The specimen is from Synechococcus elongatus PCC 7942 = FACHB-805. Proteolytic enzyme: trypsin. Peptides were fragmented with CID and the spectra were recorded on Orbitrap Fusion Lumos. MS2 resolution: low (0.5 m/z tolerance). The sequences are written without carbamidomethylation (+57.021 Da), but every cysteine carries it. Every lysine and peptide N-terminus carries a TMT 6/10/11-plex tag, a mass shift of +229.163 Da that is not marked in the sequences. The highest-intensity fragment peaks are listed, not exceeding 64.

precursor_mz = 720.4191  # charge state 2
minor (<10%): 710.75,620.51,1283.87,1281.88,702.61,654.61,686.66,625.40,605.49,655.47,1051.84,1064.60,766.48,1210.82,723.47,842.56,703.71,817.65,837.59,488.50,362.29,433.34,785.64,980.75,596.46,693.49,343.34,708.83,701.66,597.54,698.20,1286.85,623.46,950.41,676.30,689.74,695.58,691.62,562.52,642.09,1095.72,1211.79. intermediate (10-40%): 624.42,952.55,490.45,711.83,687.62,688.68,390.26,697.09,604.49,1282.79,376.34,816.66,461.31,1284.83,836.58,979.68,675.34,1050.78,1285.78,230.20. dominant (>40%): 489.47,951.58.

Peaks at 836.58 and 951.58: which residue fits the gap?
The gap comes to 115.00. The residue that fits is aspartate (D), residue mass 115.03.

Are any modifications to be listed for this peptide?
None to report.

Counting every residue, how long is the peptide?
Length: 8 residues.

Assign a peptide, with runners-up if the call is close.
CAYVLDLK (secure)

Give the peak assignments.
y1	376.34
y2	489.47
y3	604.49
y5	816.66
y6	979.68
y7	1050.78
b1	390.26
b2	461.31
b3	624.42
b4	723.47
b5	836.58
b6	951.58
b7	1064.60
a1	362.29
a2	433.34
a3	596.46
p-H2O²⁺	711.83
y3 iso1	605.49
b3 iso1	625.40
y5 iso1	817.65
b5 iso1	837.59
b6 iso1	952.55
y6 iso1	980.75
y7 iso1	1051.84

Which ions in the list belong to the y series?
y1, y2, y3, y5, y6 and y7.

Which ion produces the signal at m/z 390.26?
At m/z 390.26: b1, corresponding to the first residue (C), charge 1+.